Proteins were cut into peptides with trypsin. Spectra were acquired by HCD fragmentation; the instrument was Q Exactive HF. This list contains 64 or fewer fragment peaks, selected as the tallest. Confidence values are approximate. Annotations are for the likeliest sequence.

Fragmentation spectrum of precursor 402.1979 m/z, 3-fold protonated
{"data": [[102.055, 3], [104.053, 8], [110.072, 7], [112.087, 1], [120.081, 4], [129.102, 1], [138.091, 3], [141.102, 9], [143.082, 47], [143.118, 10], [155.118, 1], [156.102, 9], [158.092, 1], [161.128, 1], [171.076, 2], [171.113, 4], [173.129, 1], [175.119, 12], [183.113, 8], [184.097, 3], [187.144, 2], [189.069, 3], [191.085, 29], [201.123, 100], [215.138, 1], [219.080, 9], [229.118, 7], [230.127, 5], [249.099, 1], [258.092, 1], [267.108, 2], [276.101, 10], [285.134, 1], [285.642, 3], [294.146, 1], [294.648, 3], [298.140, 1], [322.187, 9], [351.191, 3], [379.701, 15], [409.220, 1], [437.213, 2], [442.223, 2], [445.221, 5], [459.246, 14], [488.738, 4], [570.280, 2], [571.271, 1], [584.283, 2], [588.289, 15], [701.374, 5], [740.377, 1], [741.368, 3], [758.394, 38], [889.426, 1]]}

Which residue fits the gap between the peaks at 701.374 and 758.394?
Taking the difference yields 57.020, in agreement with glycine (G), residue mass 57.021.

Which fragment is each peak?
102.055 imm. E | 104.053 imm. M | 110.072 imm. H | 112.087 imm. R-NH3 | 120.081 imm. F | 143.118 int. GL-CO | 158.092 y1-NH3 | 171.113 int. GL | 175.119 y1 | 189.069 int. MG | 191.085 int. SM-CO | 201.123 a2 | 219.080 int. SM | 229.118 b2 | 230.127 y3²⁺ | 249.099 int. EH-H2O | 258.092 int. SMG-H2O | 267.108 int. EH | 276.101 int. SMG | 285.134 int. HF | 285.642 y4-H2O²⁺ | 294.648 y4²⁺ | 298.140 b3-H2O | 322.187 y2 | 351.191 y5²⁺ | 379.701 y6²⁺ | 437.213 int. GLEH | 442.223 y3-NH3 | 445.221 y7²⁺ | 459.246 y3 | 488.738 y8²⁺ | 570.280 y4-H2O | 588.289 y4 | 701.374 y5 | 740.377 y6-H2O | 741.368 y6-NH3 | 758.394 y6

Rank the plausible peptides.
1) DLSMGLEHFR	secure, 99%